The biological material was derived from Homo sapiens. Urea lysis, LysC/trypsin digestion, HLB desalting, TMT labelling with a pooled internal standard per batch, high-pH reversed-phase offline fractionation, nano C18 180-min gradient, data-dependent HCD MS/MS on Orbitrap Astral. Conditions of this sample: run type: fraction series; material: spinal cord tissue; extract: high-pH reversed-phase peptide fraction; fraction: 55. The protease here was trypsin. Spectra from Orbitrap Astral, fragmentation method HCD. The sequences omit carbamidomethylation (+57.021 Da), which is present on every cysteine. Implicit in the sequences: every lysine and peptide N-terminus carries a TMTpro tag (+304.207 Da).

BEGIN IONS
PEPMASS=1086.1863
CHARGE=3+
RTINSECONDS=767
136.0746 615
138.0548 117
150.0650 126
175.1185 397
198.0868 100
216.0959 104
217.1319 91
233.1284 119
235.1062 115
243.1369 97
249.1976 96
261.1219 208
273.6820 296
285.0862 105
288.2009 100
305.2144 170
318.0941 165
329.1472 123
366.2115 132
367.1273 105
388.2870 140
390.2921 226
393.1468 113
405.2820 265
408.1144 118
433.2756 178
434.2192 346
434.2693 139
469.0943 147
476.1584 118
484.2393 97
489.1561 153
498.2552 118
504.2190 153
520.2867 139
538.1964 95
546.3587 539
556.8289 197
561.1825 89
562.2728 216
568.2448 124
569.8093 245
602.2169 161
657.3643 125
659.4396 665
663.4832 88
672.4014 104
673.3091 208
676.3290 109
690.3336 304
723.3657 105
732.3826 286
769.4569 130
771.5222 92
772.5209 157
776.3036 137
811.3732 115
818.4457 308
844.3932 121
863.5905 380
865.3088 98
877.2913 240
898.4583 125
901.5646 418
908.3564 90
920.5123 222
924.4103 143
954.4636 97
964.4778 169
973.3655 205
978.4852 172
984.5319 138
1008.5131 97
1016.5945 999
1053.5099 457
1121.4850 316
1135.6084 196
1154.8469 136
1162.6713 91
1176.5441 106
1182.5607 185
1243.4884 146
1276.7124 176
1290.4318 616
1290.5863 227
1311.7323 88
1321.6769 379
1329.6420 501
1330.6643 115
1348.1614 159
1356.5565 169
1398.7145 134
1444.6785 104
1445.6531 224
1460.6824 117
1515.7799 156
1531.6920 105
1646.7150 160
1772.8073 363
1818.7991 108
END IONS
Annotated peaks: y1 +R at 175.1185, y3 +CV at 434.2192, y4 +Q at 562.2728, y5 +Q at 690.3336, y8 +TVY at 1053.5099, y9 +E at 1182.5607, y10 +F at 1329.6420, y11 +D at 1444.6785, y12 +S at 1531.6920, y13 +D at 1646.7150, b1 +Q at 433.2756, b2 +L at 546.3587, b3 +I at 659.4396, b4 +I at 772.5209, b5 +E at 901.5646, b6 +D at 1016.5945, b8 +PY at 1276.7124, y5-NH3 at 673.3091, a1 at 405.2820, internal DSD at 318.0941, imm(Y) at 136.0746, intact tag at 305.2144
Match: QLIIEDPYYGNDSDFETVYQQCVR - very high
Modifications: only the fixed ones; Share of listed intensity explained: 37%; Backbone bonds with an ion: 17 of 23; Protein: Low molecular weight phosphotyrosine protein phosphatase (ACP1, P24666); Protein's organism: Homo sapiens; Order taken from the database: P7-Y8, Y9-N11, T17-Y19, C22-V23